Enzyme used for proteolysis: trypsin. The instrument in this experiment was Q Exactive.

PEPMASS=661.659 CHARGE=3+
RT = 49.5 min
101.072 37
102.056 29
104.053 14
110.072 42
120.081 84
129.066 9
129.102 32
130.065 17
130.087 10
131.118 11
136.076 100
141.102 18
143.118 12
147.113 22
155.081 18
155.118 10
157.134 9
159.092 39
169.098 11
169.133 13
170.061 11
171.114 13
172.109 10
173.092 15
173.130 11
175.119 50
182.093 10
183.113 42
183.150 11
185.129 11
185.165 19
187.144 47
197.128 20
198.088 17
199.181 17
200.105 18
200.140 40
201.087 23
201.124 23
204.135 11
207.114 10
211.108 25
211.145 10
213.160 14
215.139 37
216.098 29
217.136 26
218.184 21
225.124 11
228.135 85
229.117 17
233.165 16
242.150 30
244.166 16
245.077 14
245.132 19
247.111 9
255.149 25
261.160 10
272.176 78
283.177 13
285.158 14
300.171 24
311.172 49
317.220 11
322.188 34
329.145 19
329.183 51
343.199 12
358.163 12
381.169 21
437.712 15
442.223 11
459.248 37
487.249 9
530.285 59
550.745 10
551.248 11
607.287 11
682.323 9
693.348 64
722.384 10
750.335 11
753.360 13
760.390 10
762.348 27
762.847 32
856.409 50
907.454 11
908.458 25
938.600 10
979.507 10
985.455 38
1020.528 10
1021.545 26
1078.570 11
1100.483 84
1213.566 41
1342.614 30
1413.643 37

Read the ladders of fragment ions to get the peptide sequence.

For the precursor at m/z 661.659 in charge state 3+, the neutral mass is 1981.955 Da.

y series, read from the C-terminus, beginning at water plus a proton (19.018):
y1 175.119: +156.101 = R
y2 322.188: +147.069 = F
y3 459.248: +137.060 = H
y4 530.285: +71.037 = A
y5 693.348: +163.063 = Y
y6 856.409: +163.061 = Y
y7 985.455: +129.046 = E
y8 1100.483: +115.028 = D
y9 1213.566: +113.083 = L/I
y10 1342.614: +129.048 = E
y11 1413.643: +71.029 = A
Last y ion to whole peptide (MH+): 569.32 = a stretch that the mass alone does not identify

The b ladder begins at 1.007 (a proton) and is read from the N-terminus:
b2 228.135: +227.128 = a gap that could be A + R, or L/I + N, or Q + V
b3 329.183: +101.048 = T

b 329.183 plus y 1413.643 differs from the neutral mass plus two protons by 241.14 = a gap that could be L/I + Q

Putting the steps together: <227.128>T<241.14>AELDEYYAHFR. This is not a full sequence. L is written for L/I.

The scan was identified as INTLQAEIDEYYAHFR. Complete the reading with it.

The gap of 227.128 is IN, calculated 227.127.
The gap of 241.14 is LQ, calculated 241.143.
Total: 1981.953 Da calculated, 1981.955 Da from the precursor.

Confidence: firm
What each peak is:
ion	m/z
y1	175.12
y2	322.19
y3	459.25
y4	530.29
y5	693.35
y6	856.41
y7	985.46
y8	1100.48
y8++	550.75
y9	1213.57
y9++	607.29
y10	1342.61
y11	1413.64
b2	228.14
b3	329.18
y3-NH3	442.22
y12-H2O++	762.35
y12-NH3++	762.85
b2-NH3	211.11
b3-H2O	311.17
a2	200.14
internal QA-CO	172.11
internal AE-CO	173.09
internal TL-CO	187.14
internal TL-H2O	197.13
internal NT-H2O	198.09
internal QA	200.11
internal AE	201.09
internal ID-CO	201.12
internal TL	215.14
internal NT	216.10
internal ID	229.12
internal LQ	242.15
internal DE	245.08
internal QAE	329.15
internal TLQ	343.20
internal EID	358.16
imm Q	101.07
imm E	102.06
imm H	110.07
imm F	120.08
imm Y	136.08
y8++ 13C	551.25